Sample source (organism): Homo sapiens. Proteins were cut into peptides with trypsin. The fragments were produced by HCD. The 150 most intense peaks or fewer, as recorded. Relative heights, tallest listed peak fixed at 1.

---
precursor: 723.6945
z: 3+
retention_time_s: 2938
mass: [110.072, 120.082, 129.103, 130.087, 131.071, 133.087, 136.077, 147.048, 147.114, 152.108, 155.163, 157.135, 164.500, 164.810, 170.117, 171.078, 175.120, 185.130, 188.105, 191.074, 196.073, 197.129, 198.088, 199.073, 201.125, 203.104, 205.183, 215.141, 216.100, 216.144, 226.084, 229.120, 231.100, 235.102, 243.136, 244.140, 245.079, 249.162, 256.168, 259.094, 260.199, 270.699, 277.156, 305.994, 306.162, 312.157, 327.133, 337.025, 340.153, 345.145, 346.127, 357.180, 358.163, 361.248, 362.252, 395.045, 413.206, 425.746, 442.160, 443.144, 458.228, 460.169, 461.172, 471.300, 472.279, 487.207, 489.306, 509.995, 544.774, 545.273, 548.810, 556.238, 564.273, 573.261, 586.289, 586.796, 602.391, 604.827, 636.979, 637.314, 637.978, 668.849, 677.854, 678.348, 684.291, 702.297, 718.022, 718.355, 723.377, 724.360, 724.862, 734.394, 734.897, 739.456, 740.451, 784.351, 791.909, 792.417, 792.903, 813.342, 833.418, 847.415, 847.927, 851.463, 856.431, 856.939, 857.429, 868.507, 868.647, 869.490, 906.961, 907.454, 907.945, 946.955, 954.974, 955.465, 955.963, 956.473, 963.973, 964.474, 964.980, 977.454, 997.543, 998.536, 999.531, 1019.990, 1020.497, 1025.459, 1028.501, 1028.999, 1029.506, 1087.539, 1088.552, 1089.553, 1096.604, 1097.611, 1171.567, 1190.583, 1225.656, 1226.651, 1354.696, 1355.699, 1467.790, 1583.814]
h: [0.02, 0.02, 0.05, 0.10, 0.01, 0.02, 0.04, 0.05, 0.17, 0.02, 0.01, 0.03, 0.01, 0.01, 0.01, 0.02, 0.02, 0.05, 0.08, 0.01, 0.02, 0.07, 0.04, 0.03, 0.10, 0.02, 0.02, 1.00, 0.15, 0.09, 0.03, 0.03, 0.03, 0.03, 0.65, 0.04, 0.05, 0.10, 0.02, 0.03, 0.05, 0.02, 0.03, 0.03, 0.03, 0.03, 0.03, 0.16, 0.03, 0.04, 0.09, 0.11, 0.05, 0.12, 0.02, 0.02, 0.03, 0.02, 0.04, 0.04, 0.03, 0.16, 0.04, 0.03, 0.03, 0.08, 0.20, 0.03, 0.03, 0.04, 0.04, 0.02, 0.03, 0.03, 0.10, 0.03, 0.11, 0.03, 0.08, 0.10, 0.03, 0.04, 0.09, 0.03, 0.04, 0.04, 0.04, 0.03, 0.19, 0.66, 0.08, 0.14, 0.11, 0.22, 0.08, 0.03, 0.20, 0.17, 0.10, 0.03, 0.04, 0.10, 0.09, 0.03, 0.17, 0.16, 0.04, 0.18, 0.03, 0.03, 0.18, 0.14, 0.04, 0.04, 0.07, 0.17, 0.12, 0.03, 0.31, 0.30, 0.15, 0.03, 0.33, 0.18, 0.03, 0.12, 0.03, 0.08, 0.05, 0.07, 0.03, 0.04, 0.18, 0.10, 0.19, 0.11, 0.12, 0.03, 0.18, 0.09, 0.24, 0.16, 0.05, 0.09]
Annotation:
- y1 +K, 147.11
- y2 +I, 260.20
- y3 +T, 361.25
- y4 +Q, 489.31
- y5 +I, 602.39
- y6 +H, 739.46
- y7 +Q[+0.9840], 868.51
- y8 +E, 997.54
- y9 +V, 1096.60
- y9++, 548.81
- y10 +E, 1225.66
- y11 +E, 1354.70
- y11++, 677.85
- y12 +I, 1467.79
- y12++, 734.39
- y13++ +D, 791.91
- y14++ +E, 856.43
- y15++ +T, 906.96
- y16++ +N, 963.97
- y17++ +E, 1028.50
- b2 +LE, 243.14
- b3 +N, 357.18
- b4 +T, 458.23
- b6 +ED, 702.30
- b13++, 784.35
- y1-H2O, 129.10
- y1-NH3, 130.09
- y4-H2O, 471.30
- y4-NH3, 472.28
- y7-NH3, 851.46
- y7-H2O++, 425.75
- y11-H2O++, 668.85
- y14-H2O++, 847.42
- y14-NH3++, 847.93
- y16-H2O++, 954.97
- y16-NH3++, 955.47
- y17-NH3++, 1019.99
- b3-NH3, 340.15
- b6-H2O, 684.29
- a2, 215.14
- p-NH3+++, 718.02
- NT-CO internal, 188.11
- NT-H2O internal, 198.09
- DI-CO internal, 201.13
- TE-CO internal, 203.10
- NT internal, 216.10
- DI internal, 229.12
- TE internal, 231.10
- ED internal, 245.08
- EE internal, 259.09
- ENT-H2O internal, 327.13
- ENT internal, 345.15
- TED internal, 346.13
- EDI internal, 358.16
- NTED internal, 460.17
- EDIE internal, 487.21
- immonium H, 110.07
- a2 13C, 216.14
- b2 13C, 244.14
- y3 13C, 362.25
- NTED internal 13C, 461.17
- p-NH3+++ 13C, 718.36
- y12++ 13C, 734.90
- y13++ 13C, 792.42
- y14++ 13C, 856.94
- y16-NH3++ 13C, 955.96
- y16-NH3++ 13C2, 956.47
- y16++ 13C, 964.47
- y16++ 13C2, 964.98
- y17-NH3++ 13C, 1020.50
- y17++ 13C, 1029.00
- y17++ 13C2, 1029.51
- y9 13C, 1097.61
- y10 13C, 1226.65
- y11 13C, 1355.70
Candidate: LENTEDIEEVEQ[+0.9840]HIQTIK (0.99)
Calculated monoisotopic mass: 2168.0485 Da
Error: +6.1 ppm
Intensity explained: 68%
Bonds covered: 17 of 17
Protein: Lysosomal cobalamin transport escort protein LMBD1 (LMBRD1, Q9NUN5)
Position in protein: 235-252
Measured neutral mass: 2168.062 Da
Order not fixed by the main ion series: none